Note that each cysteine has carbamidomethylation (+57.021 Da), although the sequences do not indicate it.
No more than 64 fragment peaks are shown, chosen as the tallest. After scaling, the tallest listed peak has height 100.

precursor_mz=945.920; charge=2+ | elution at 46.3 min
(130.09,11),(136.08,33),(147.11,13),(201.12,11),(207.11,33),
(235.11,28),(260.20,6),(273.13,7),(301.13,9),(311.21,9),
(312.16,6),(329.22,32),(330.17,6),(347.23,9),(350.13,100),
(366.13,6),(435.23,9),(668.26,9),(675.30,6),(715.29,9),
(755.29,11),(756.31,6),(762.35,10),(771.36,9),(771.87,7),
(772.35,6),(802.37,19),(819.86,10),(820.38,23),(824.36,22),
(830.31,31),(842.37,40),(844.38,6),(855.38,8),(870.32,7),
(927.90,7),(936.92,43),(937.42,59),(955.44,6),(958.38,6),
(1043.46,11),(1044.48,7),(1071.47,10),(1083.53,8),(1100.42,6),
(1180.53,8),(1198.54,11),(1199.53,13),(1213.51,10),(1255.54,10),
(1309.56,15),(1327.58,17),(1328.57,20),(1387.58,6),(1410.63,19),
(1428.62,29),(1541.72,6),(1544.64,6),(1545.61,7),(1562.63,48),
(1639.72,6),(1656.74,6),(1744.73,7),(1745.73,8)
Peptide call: not identified

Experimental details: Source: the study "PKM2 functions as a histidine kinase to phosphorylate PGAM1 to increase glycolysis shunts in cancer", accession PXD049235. Sample organism: Homo sapiens. Experimental condition: strain: A549; material: cells; extract: PGAM1 immunoprecipitate, in-gel digest. Proteolysis: trypsin. Setup: Q Exactive HF, HCD.